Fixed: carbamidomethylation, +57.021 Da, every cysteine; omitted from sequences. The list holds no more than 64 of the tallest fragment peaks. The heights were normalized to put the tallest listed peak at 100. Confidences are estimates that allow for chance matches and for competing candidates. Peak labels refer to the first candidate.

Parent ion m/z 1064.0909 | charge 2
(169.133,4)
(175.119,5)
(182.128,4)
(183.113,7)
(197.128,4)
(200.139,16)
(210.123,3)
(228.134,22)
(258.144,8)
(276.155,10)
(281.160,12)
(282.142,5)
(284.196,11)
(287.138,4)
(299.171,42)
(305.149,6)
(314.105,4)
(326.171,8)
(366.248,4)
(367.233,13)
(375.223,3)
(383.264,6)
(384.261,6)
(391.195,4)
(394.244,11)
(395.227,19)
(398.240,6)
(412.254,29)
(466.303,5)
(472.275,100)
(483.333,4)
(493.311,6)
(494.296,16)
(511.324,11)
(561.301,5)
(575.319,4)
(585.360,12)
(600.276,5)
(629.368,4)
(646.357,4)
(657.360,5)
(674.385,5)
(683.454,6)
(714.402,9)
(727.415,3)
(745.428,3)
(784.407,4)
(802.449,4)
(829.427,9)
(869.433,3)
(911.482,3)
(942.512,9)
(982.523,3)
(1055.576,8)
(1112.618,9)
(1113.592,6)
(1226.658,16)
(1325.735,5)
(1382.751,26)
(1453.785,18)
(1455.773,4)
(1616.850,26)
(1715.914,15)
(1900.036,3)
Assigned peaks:
* 276.16 = y2 +EK
* 375.22 = y3 +V
* 472.28 = y4 +P
* 585.36 = y5 +I
* 714.40 = y6 +E
* 829.43 = y7 +D
* 942.51 = y8 +L
* 1112.62 = y10 +GL
* 1226.66 = y11 +N
* 1325.74 = y12 +V
* 1382.75 = y13 +G
* 1453.79 = y14 +A
* 1616.85 = y15 +Y
* 1715.91 = y16 +V
* 1900.04 = y18 +AI
* 228.13 = b2 +QV
* 299.17 = b3 +A
* 412.25 = b4 +I
* 511.32 = b5 +V
* 674.39 = b6 +Y
* 745.43 = b7 +A
* 802.45 = b8 +G
* 258.14 = y2-H2O
* 210.12 = b2-H2O
* 281.16 = b3-H2O
* 282.14 = b3-NH3
* 394.24 = b4-H2O
* 395.23 = b4-NH3
* 493.31 = b5-H2O
* 494.30 = b5-NH3
* 657.36 = b6-NH3
* 727.42 = b7-H2O
* 200.14 = a2
* 384.26 = a4
* 1055.58 = precursor-NH3²⁺
* 169.13 = int. PV-CO
* 197.13 = int. PV
* 284.20 = int. VAI
* 326.17 = int. PVE
* 383.26 = int. VAIV
* 391.20 = int. VYAG
* 398.24 = int. NGLL
Match: QVAIVYAGVNGLLDEIPVEK (confidence 99%)
Modifications: none
Formula: C97H159N23O30
Theoretical neutral mass: 2126.1623 Da
Mass error: +2.3 ppm
Explained intensity: 84%
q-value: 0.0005
Residues whose order the peaks leave open: Q1-V2, G11-L12, E19-K20

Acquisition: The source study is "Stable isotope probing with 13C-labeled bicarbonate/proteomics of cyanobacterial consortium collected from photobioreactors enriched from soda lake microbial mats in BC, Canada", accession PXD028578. Derived from Phormidium sp. OSCR. Stable isotope probing with 13C-bicarbonate combined with metaproteomics was used to follow carbon transfer from the cyanobacterium Candidatus Phormidium alkaliphilum to heterotrophic members of an alkaliphilic soda-lake consortium. Cultures from a stirred photobioreactor received 2% 13C bicarbonate under a 16:8 h light:dark cycle. Samples were taken initially and at the end of each day and night over two days. Recorded for this sample: material: cell pellet; treatment: 13C-bicarbonate (2% 13C); setting: stirred photobioreactor, 16:8 h light:dark. Protease for the digest: trypsin. Mass spectrometer Q Exactive, fragmentation HCD.